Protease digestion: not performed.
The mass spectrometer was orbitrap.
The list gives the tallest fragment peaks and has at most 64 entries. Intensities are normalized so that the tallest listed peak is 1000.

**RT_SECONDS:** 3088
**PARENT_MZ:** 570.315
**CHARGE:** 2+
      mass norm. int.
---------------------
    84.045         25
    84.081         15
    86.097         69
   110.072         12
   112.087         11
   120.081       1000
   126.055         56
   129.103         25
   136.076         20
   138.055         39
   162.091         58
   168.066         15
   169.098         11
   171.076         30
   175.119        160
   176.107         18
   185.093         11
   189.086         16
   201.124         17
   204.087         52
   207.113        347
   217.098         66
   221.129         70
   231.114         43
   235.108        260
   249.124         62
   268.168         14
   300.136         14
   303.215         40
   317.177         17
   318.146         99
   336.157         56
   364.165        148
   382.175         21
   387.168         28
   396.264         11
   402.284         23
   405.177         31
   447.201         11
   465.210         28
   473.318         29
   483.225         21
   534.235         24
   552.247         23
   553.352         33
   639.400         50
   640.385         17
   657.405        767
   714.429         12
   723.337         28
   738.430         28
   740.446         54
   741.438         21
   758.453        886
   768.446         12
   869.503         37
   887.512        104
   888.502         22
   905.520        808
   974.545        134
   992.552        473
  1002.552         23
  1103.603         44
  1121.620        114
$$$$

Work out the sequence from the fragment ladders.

The neutral mass of the precursor (m/z 570.315, 2+) is 1138.615 Da.

y series, read from the C-terminus, beginning at water plus a proton (19.018):
y1 175.119: +156.101 = R
y2 303.215: +128.096 = K
y3 402.284: +99.069 = V
y4 473.318: +71.034 = A
y6 657.405: +184.087 = a gap consistent with P + S
y7 758.453: +101.048 = T
y8 905.520: +147.067 = F
y9 992.552: +87.032 = S
MH+ - last y ion: 147.07 = F

Starting from a proton (1.007), the b series reads from the N-terminus:
b2 235.108: +234.101 = a gap consistent with A + Y, or F + S, or H + P
b3 382.175: +147.067 = F
b4 483.225: +101.050 = T

Putting the steps together: FSFT[184.087 Da]AVKR. This is not a full sequence.

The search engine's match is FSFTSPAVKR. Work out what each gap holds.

SP accounts for the 184.087 gap (calc. 184.085).
The peptide's calculated mass is 1138.613 Da.

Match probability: 0.99
Marked peaks: 175.119 -> y1; 303.215 -> y2; 402.284 -> y3; 473.318 -> y4; 657.405 -> y6; 758.453 -> y7; 905.520 -> y8; 992.552 -> y9; 235.108 -> b2; 382.175 -> b3; 483.225 -> b4; 553.352 -> y5-NH3; 639.400 -> y6-H2O; 740.446 -> y7-H2O; 887.512 -> y8-H2O; 888.502 -> y8-NH3; 974.545 -> y9-H2O; 217.098 -> b2-H2O; 364.165 -> b3-H2O; 465.210 -> b4-H2O; 552.247 -> b5-H2O; 207.113 -> a2; 169.098 -> int(PA); 171.076 -> int(TS-H2O); 185.093 -> int(SP); 189.086 -> int(TS); 221.129 -> int(FT-CO); 231.114 -> int(FT-H2O); 249.124 -> int(FT); 268.168 -> int(PAV); 318.146 -> int(SFT-H2O); 336.157 -> int(SFT); 396.264 -> int(PAVK); 84.081 -> imm K-NH3; 112.087 -> imm R-NH3; 120.081 -> imm F